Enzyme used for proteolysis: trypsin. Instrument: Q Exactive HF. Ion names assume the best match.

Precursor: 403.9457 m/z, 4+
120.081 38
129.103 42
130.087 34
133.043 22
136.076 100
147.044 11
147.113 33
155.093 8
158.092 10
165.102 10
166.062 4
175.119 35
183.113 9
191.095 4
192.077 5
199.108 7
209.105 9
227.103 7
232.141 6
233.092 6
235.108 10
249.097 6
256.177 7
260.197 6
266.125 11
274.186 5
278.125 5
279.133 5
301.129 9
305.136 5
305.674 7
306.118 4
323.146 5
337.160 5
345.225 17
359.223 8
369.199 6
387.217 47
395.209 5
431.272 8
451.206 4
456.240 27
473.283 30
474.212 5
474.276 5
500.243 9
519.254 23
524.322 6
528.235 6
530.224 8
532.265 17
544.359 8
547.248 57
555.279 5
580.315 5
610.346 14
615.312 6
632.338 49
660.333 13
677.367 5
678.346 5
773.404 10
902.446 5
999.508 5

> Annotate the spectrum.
{"y1": 175.119, "y2": 274.186, "y3": 345.225, "y4": 473.283, "y5": 610.346, "y5^2": 305.674, "y6": 773.404, "y7": 902.446, "y8": 999.508, "y1-17": 158.092, "y2-18": 256.177, "y9-18^2": 555.279, "int. NAH": 323.146, "int. AHQ": 337.160, "int. NAHQ": 451.206, "immonium Y": 136.076}

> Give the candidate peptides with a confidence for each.
YNAHQPEYHQAVR (confidence 99%)